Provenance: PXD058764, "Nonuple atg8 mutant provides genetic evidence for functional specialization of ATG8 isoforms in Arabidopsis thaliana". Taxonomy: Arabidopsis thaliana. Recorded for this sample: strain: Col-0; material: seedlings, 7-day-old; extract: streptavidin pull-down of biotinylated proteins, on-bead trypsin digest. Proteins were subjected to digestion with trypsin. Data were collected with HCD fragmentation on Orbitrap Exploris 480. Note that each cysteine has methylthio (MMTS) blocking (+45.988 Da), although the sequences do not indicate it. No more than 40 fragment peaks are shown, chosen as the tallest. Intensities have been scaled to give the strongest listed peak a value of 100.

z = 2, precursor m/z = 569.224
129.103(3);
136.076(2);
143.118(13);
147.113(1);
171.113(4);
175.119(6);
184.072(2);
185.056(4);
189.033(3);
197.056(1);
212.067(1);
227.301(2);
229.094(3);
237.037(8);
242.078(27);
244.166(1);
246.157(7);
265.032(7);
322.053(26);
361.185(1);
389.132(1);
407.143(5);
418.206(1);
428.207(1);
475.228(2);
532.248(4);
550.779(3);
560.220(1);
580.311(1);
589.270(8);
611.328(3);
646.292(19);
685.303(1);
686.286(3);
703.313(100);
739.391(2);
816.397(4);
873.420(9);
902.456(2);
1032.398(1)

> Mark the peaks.
| m/z | ion |
|---|---|
| 143.118 | int. GI-CO |
| 171.113 | int. GI |
| 175.119 | y1 |
| 229.094 | int. GGGG |
| 237.037 | a2 |
| 265.032 | b2 |
| 322.053 | b3 |
| 361.185 | y3 |
| 418.206 | y4 |
| 428.207 | y11-H2O^2+ |
| 475.228 | y5 |
| 532.248 | y6 |
| 560.220 | p-H2O^2+ |
| 589.270 | y7 |
| 646.292 | y8 |
| 685.303 | y9-H2O |
| 686.286 | y9-NH3 |
| 703.313 | y9 |
| 816.397 | y10 |
| 873.420 | y11 |

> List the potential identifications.
DCGIGGGGGGGER
P(correct): 99%
Alternatives: -

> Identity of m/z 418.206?
The ion y4 gives the peak at m/z 418.206; it corresponds to the last 4 residues (GGER), charge 1+.

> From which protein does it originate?
Cold shock protein 1 (CSP1, O65639), residues 114 to 126; it is shared, with other genes numbering 4.

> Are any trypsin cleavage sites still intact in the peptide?
Zero missed sites.

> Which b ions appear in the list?
b2 and b3.